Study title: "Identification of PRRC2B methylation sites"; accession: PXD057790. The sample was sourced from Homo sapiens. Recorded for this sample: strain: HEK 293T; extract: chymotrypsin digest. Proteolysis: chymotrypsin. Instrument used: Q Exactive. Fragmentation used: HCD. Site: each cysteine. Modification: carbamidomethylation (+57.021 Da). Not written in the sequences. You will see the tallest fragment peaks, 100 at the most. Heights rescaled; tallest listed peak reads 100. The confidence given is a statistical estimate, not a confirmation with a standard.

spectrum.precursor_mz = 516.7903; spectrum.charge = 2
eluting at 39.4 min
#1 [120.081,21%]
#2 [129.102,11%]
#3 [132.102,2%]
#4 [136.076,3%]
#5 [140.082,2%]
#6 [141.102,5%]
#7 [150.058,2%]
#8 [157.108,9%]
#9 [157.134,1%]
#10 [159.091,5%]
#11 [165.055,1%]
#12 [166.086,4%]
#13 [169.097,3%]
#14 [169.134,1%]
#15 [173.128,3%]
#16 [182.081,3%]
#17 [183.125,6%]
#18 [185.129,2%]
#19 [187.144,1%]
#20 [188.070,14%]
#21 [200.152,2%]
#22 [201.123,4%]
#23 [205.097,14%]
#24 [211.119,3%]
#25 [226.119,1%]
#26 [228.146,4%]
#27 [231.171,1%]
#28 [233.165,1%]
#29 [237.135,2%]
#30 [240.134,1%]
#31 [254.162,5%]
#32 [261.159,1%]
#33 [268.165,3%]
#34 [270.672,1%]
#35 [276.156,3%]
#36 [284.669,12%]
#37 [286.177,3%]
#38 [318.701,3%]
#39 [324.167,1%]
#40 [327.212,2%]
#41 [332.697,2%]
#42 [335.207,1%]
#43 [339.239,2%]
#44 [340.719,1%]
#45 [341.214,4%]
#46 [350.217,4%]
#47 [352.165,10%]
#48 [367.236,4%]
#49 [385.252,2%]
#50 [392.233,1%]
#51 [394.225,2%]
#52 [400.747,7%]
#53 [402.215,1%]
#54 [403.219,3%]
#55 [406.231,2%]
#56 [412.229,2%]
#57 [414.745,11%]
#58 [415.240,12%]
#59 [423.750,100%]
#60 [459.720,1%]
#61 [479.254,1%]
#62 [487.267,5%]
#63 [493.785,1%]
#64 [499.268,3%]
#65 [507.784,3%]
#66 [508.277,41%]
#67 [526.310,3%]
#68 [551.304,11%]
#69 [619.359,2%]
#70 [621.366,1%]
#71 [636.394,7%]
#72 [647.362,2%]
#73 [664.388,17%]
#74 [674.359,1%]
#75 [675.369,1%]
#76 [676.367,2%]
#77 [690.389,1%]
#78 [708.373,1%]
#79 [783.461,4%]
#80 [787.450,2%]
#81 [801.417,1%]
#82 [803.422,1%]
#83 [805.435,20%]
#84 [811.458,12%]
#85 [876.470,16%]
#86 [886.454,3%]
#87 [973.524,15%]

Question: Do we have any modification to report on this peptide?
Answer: None to report.

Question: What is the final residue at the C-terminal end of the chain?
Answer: W (tryptophan).

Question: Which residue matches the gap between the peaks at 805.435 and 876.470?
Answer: With a residue mass of 71.037, alanine (A) matches the gap of 71.035.

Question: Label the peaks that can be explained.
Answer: y1 (205.10) | y2 (352.17) | y6 (805.44) | y6++ (403.22) | y7 (876.47) | b2 (228.15) | b4 (412.23) | b5++ (284.67) | b6++ (341.21) | b7++ (414.75) | b2-NH3 (211.12) | b5-NH3 (551.30) | b5-NH3++ (276.16) | b6-NH3 (664.39) | b6-NH3++ (332.70) | b7-NH3 (811.46) | b7-NH3++ (406.23) | a2 (200.15) | parent-H2O++ (507.78) | parent-NH3++ (508.28) | AP-CO internal (141.10) | AP internal (169.10) | IF-CO internal (233.17) | IF internal (261.16) | immonium F (120.08) | immonium W (159.09)

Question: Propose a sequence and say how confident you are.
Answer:
* RAPSRIFW | almost certain, 99%

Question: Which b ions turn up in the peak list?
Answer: b2, b4, b5, b6 and b7.

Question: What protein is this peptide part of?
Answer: Large ribosomal subunit protein uL13 (RPL13A, P40429), residues 74 to 81.

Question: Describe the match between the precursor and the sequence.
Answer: The error is -0.4 ppm relative to the theoretical m/z of 516.7905.